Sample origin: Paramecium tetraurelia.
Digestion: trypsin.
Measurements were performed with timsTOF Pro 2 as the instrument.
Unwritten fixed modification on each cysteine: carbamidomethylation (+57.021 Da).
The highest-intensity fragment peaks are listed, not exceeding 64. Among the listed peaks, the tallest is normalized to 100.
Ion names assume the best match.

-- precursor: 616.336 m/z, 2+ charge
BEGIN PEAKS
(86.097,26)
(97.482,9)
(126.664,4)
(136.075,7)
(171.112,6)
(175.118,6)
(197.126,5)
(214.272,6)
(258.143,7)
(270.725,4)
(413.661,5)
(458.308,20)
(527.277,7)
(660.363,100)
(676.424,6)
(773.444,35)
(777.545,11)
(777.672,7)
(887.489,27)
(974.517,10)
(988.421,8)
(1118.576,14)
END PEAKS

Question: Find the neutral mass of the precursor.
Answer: 1230.657 Da [(m/z − 1.00728) × 2].

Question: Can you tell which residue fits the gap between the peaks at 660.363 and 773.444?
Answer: Difference 113.081, in line with leucine or isoleucine (L/I) (residue mass 113.084).

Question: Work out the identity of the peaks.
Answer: y1 +R (175.118) | y4 +AIV (458.308) | y6 +SD (660.363) | y7 +I (773.444) | y8 +N (887.489) | y9 +S (974.517) | y11 +GS (1118.576) | b2 +LG (171.112) | b3 +S (258.143) | Imm-L/I (86.097)

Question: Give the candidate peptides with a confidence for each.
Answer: LGSSNISDAIVR (prob. 99%)